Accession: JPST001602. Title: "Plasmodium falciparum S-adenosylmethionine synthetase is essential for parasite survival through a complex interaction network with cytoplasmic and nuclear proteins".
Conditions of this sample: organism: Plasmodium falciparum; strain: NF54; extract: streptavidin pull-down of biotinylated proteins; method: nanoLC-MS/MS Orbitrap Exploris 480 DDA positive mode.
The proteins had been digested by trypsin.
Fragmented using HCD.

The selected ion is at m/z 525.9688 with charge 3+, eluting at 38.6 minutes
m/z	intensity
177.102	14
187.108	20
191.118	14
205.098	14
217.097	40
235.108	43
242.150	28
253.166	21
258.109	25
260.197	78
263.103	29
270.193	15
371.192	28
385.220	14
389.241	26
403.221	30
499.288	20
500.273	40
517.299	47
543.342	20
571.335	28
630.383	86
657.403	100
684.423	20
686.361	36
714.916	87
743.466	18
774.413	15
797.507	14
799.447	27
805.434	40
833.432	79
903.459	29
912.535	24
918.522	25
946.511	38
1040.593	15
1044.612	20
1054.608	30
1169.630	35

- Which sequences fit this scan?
  FDLRPGFIIQELK
Confidence in the match: secure

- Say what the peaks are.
  177.102 → int GF-CO
205.098 → int GF
235.108 → a2
242.150 → int IQ
258.109 → int QE
260.197 → y2
263.103 → b2
270.193 → int LR
371.192 → int IQE
385.220 → int DLR
389.241 → y3
499.288 → y4-H2O
500.273 → y4-NH3
517.299 → y4
630.383 → y5
657.403 → y11++
686.361 → b6
714.916 → y12++
743.466 → y6
805.434 → a7
833.432 → b7
918.522 → a8
946.511 → b8
1044.612 → y9

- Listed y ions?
  y2, y3, y4, y5, y6, y9, y11 and y12.

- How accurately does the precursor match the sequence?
  Calculation gives m/z 525.9680, hence an error of +1.6 ppm.

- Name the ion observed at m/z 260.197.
  The ion observed at m/z 260.197 is y2. It represents the last 2 residues (LK), charge 1+.